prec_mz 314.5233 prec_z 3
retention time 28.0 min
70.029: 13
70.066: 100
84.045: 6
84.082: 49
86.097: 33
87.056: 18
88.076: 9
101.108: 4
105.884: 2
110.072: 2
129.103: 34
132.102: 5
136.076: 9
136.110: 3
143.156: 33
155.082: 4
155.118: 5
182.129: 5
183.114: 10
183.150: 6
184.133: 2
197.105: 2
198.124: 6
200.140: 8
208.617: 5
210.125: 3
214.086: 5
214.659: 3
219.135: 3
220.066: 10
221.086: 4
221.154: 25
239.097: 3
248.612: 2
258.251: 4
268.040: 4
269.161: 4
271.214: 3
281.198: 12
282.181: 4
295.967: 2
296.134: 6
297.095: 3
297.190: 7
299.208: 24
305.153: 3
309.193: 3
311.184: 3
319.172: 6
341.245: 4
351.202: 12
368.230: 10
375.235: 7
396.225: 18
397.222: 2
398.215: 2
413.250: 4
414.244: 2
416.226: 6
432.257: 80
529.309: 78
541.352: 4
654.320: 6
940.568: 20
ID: KAVNPGRSL - 0.99
Chemical formula: C40H72N14O12
Theoretical neutral mass: 940.5454 Da
Mass error: +2.8 ppm
Explained intensity: 63%
Protein match: Bifunctional apoptosis regulator (BFAR, Q9NZS9)
Protein positions: 261-269
Precursor neutral mass: 940.548 Da
Fragment annotation: 70.066 immonium P; 84.082 immonium K-NH3; 86.097 immonium L/I; 87.056 immonium N; 101.108 a1; 132.102 y1; 155.082 int. PG; 182.129 b2-H2O; 183.114 b2-NH3; 198.124 b4-H2O 2+; 200.140 b2; 219.135 y2; 271.214 a3; 281.198 b3-H2O; 282.181 b3-NH3; 299.208 b3; 311.184 int. PGR; 375.235 y3; 396.225 b4-NH3; 397.222 b8-NH3 2+; 398.215 int. PGRS; 413.250 b4; 414.244 y4-H2O; 432.257 y4; 529.309 y5

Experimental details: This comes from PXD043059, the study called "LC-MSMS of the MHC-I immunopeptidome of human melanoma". The sample material stems from Homo sapiens. Conditions of this sample: extract: MHC class I immunoprecipitated peptides. The peptides were measured without protease digestion. Acquisition was done on orbitrap.